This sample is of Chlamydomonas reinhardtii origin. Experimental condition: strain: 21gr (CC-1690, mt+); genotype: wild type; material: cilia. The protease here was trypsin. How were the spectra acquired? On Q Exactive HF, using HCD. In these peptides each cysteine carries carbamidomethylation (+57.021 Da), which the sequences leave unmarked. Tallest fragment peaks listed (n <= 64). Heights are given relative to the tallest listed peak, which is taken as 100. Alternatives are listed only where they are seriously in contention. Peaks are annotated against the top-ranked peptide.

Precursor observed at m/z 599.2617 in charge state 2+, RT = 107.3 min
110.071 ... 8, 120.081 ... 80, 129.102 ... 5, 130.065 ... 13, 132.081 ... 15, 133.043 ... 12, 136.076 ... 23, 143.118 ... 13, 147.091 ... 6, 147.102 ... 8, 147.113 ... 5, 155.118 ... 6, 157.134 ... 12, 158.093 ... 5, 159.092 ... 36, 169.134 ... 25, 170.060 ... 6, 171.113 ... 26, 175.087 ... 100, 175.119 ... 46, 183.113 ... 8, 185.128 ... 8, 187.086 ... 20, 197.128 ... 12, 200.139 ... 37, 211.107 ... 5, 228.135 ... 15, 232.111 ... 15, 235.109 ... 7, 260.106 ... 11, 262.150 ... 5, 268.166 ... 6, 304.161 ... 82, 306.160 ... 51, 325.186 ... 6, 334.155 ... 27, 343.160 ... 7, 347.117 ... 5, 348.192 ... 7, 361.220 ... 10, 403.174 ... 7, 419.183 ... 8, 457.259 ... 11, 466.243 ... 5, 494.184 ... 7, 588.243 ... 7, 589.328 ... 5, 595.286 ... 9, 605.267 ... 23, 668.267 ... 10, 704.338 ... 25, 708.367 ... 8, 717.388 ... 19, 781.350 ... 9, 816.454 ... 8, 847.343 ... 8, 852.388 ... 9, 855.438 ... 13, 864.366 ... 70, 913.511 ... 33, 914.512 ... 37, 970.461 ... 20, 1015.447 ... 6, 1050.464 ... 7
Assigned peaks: 175.119 y1, 304.161 y2, 419.183 y3, 605.267 y4, 704.338 y5, 864.366 y6, 334.155 b2, 494.184 b3, 158.093 y1-NH3, 588.243 y4-NH3, 847.343 y6-NH3, 306.160 a2, 232.111 int. CV-CO, 260.106 int. CV, 347.117 int. WC, 120.081 F immonium, 133.043 C(cam) immonium, 159.092 W immonium
Proposed sequence: FWCVWDER, 99%
Modifications: only the fixed ones | Theoretical neutral mass: 1196.5073 Da | Precursor mass error: +1.3 ppm | Bond coverage: 6 of 7 | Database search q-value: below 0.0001 | Protein: RIB72 protein (CHLRE_02g091700v5, Q8LKK4) | Taxon: Chlamydomonas reinhardtii | Order not fixed by the main ion series: F1-W2
Probably co-isolated: VAIPVQLDVSR, charge 2, m/z 598.86; its peaks: 171.113 b2, 262.150 y2, 361.220 y3, 589.328 y5, 717.388 y6, 816.454 y7, 913.511 y8